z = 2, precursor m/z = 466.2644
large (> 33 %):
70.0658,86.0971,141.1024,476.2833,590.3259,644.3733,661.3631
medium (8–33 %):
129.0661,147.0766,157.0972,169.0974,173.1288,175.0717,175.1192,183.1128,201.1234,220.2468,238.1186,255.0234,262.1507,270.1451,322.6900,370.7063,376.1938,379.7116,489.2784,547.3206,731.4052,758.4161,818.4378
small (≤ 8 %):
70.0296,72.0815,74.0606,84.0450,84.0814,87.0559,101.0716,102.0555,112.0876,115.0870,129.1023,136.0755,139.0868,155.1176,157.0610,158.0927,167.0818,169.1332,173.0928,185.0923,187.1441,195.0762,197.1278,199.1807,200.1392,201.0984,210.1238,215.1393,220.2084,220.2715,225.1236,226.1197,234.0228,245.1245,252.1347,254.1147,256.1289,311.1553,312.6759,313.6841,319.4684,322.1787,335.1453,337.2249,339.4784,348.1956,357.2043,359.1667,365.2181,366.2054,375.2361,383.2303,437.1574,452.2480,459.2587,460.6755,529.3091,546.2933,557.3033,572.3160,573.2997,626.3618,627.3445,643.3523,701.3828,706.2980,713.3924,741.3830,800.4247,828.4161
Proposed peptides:
- IIDNTISR (high, 99%)
Modified residues: none
Chemical formula: C39H70N12O14
Calculated monoisotopic mass: 930.5134 Da
Intensity explained: 27%
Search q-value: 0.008
Source protein: RING zinc finger protein, putative (PF3D7_1405700, Q8IM37)
Location: 2-9
Residues the ladder does not order: I2-D3
Fragment matches:
74.0606	immonium T
86.0971	immonium L/I
87.0559	immonium N
112.0876	immonium R-NH3
158.0927	y1-NH3
175.1192	y1
199.1807	a2
245.1245	y2-NH3
262.1507	y2
375.2361	y3
459.2587	y4-NH3
476.2833	y4
572.3160	y5-H2O
573.2997	y5-NH3
590.3259	y5
800.4247	y7-H2O
818.4378	y7

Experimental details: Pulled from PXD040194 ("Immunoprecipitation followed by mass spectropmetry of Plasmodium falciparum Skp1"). Sample origin: Plasmodium falciparum 3D7. Enzyme used for proteolysis: trypsin. Measured on Q Exactive HF (HCD).